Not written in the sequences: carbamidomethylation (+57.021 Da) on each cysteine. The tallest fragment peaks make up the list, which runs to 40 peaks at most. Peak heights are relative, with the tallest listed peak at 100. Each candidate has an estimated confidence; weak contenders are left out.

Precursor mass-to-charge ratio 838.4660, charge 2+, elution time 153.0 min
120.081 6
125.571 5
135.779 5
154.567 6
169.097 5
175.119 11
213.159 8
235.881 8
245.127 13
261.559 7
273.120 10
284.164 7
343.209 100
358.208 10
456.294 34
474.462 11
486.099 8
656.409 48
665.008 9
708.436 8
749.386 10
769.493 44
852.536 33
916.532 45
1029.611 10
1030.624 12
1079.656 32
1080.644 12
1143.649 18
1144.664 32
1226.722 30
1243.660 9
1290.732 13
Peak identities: 175.12: y1 +R, 343.21: y3 +PA, 456.29: y4 +L, 656.41: y6 +SL, 769.49: y7 +L, 916.53: y8 +M(ox), 1029.61: y9 +L, 1143.65: y10 +N, 1290.73: y11 +F, 852.54: y8-CH4SO, 1079.66: y10-CH4SO, 1226.72: y11-CH4SO, 169.10: internal PA, 273.12: internal GSGA, 120.08: Imm-F
Putative peptide: LGSGAFNLM(ox)LSLLPAR
Confidence: 0.99
Also possible: -
Mods: oxidation on M9 | Share of listed intensity explained: 71% | Source protein: Tetratricopeptide repeat protein 39B (TTC39B, Q5VTQ0) | Location: 303-318 | Observed mass: 1674.917 Da | Residues whose order the peaks leave open: L1-A5, S11-L12, P14-A15

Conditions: The sample originates from Homo sapiens. Proteins were digested with trypsin. Note that fragmentation was by HCD.